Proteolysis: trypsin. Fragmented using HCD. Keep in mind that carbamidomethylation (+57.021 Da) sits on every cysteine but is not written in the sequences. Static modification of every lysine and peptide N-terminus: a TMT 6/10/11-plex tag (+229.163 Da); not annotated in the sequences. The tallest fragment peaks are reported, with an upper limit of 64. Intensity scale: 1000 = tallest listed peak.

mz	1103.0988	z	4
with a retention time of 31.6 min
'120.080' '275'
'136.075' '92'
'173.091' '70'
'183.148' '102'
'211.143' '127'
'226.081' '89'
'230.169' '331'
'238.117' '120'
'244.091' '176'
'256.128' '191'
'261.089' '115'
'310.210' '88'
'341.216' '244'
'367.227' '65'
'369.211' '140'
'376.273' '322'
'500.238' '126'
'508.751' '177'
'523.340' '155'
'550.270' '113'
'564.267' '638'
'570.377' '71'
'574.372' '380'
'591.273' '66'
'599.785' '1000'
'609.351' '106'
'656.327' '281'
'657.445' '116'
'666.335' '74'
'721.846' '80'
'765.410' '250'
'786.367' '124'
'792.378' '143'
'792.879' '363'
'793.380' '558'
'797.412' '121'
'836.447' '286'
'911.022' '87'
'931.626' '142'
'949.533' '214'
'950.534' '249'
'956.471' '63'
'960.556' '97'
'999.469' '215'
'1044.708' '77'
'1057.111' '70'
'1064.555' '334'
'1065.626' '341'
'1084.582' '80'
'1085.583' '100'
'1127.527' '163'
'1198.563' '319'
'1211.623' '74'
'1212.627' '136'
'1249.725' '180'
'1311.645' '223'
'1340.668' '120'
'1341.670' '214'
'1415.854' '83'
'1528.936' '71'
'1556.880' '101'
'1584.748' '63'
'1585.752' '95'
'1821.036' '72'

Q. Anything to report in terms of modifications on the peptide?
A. None to report.

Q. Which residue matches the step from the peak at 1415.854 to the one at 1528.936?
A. The two peaks differ by 113.082; this matches leucine or isoleucine (L/I), residue mass 113.084.

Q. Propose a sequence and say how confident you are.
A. HLEGMSDQAIMELNLPTGIPIVYELNQELKPTK (prob. 0.99)

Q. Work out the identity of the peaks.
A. 136.075 Imm-Y; 183.148 int LP-28; 211.143 int LP; 230.169 intact tag; 238.117 int PTG-18; 244.091 int DQ; 256.128 int PTG; 261.089 int ME; 310.210 int PIV; 341.216 int LNL; 367.227 b_1; 369.211 int LPTG; 376.273 y_1; 500.238 b_7^2; 564.267 b_8^2; 574.372 y_3; 591.273 b_9-17^2; 599.785 b_9^2; 609.351 b_3; 656.327 b_10^2; 721.846 b_11^2; 786.367 b_12^2; 797.412 b_5; 911.022 y_11^2; 931.626 y_4; 956.471 b_15^2; 960.556 y_12^2; 999.469 b_7; 1044.708 y_5; 1057.111 y_14-17^2; 1065.626 y_14^2; 1127.527 b_8; 1198.563 b_9; 1249.725 y_18^2; 1311.645 b_10; 1415.854 y_8; 1528.936 y_9; 1821.036 y_11

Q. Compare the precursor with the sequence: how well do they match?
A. Calculated m/z: 1103.1071; error: -7.6 ppm.